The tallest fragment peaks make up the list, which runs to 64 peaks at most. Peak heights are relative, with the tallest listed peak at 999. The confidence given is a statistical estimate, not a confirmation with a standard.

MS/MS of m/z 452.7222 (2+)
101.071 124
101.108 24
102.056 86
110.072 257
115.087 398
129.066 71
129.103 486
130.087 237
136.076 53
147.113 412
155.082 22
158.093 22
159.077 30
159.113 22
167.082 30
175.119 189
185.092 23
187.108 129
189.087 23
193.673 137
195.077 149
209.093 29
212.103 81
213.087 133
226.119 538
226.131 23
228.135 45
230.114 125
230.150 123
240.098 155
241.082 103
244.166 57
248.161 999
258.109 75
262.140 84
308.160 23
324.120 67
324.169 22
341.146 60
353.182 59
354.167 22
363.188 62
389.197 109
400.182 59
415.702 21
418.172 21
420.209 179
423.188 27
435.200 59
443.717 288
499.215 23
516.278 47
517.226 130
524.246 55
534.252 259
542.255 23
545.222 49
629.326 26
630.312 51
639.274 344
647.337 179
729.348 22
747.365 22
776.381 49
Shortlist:
#1 QELNGN(deam)TK (prob. 0.99)
Formula: C36H61N11O16
Calculated monoisotopic mass: 903.4298 Da
Mass error: +0.1 ppm
Explained intensity: 61%
Backbone bonds with an ion: 7 of 7
Source protein: Apolipoprotein B-100 (APOB, P04114)
Location: 3442-3449
Ion assignments:
101.071 124 a1
101.108 24 K immonium
102.056 86 E immonium
110.072 257 n/a
115.087 398 n/a
129.066 71 n/a
129.103 486 y1-H2O
130.087 237 y1-NH3
136.076 53 n/a
147.113 412 y1
155.082 22 n/a
158.093 22 n/a
159.077 30 n/a
159.113 22 n/a
167.082 30 n/a
175.119 189 n/a
185.092 23 n/a
187.108 129 n/a
189.087 23 n/a
193.673 137 n/a
195.077 149 n/a
209.093 29 n/a
212.103 81 n/a
213.087 133 n/a
226.119 538 n/a
226.131 23 n/a
228.135 45 internal-LN
230.114 125 a2
230.150 123 y2-H2O
240.098 155 b2-H2O
241.082 103 b2-NH3
244.166 57 n/a
248.161 999 y2
258.109 75 b2
262.140 84 n/a
308.160 23 n/a
324.120 67 n/a
324.169 22 y6 2+
341.146 60 n/a
353.182 59 b3-H2O
354.167 22 b3-NH3
363.188 62 y3
389.197 109 n/a
400.182 59 internal-LNGN(deam)
415.702 21 n/a
418.172 21 n/a
420.209 179 y4
423.188 27 n/a
435.200 59 n/a
443.717 288 precursor-H2O 2+
499.215 23 n/a
516.278 47 n/a
517.226 130 y5-NH3
524.246 55 b5-H2O
534.252 259 y5
542.255 23 b5
545.222 49 n/a
629.326 26 y6-H2O
630.312 51 y6-NH3
639.274 344 b6-H2O
647.337 179 y6
729.348 22 n/a
747.365 22 n/a
776.381 49 y7

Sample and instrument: Organism(s): Homo sapiens. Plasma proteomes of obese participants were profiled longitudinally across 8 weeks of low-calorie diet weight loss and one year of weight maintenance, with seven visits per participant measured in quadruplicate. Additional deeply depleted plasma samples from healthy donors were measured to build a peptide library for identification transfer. Sample conditions: material: blood plasma; clinical group: obesity; extract: undepleted plasma digest. Enzyme used for proteolysis: trypsin. For these spectra the fragmentation method was HCD.